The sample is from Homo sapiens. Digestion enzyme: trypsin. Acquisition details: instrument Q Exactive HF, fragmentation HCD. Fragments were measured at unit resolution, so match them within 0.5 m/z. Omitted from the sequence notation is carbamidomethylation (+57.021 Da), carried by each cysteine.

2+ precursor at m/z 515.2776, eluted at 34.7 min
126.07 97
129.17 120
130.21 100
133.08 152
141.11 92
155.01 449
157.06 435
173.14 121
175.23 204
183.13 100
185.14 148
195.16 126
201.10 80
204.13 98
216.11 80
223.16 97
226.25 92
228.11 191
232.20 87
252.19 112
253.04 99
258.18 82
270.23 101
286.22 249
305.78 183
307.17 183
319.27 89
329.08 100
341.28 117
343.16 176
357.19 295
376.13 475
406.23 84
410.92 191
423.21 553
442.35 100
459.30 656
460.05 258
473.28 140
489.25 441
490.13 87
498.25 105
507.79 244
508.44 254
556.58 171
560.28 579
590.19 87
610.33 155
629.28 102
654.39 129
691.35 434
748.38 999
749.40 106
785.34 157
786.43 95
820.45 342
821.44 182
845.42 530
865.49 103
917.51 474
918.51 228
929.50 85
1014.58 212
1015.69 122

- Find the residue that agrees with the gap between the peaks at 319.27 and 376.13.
  The spacing of 56.86 matches glycine (G), whose residue mass is 57.02.

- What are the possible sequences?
  LAPGMALGSGR, 0.99

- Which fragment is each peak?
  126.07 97 none
129.17 120 none
130.21 100 none
133.08 152 none
141.11 92 none
155.01 449 none
157.06 435 a2 or y1-H2O
173.14 121 none
175.23 204 y1
183.13 100 none
185.14 148 b2
195.16 126 none
201.10 80 none
204.13 98 none
216.11 80 none
223.16 97 none
226.25 92 none
228.11 191 none
232.20 87 y2
252.19 112 none
253.04 99 none
258.18 82 none
270.23 101 none
286.22 249 none
305.78 183 none
307.17 183 none
319.27 89 y3
329.08 100 none
341.28 117 none
343.16 176 none
357.19 295 none
376.13 475 y4
406.23 84 none
410.92 191 none
423.21 553 y9^2+
442.35 100 none
459.30 656 none
460.05 258 none
473.28 140 none
489.25 441 y5
490.13 87 y5 iso1
498.25 105 none
507.79 244 none
508.44 254 none
556.58 171 none
560.28 579 y6
590.19 87 none
610.33 155 none
629.28 102 none
654.39 129 b7
691.35 434 y7
748.38 999 y8
749.40 106 y8 iso1
785.34 157 none
786.43 95 none
820.45 342 none
821.44 182 none
845.42 530 y9
865.49 103 none
917.51 474 none
918.51 228 none
929.50 85 none
1014.58 212 none
1015.69 122 none

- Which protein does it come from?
  Ladinin-1 (LAD1, O00515), residues 243 to 253.

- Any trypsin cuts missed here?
  Missed sites: 0.

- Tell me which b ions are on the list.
  b2 and b7.

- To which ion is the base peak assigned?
  Ion: y8. m/z: 748.38. Corresponds to the last 8 residues (GMALGSGR), charge 1+.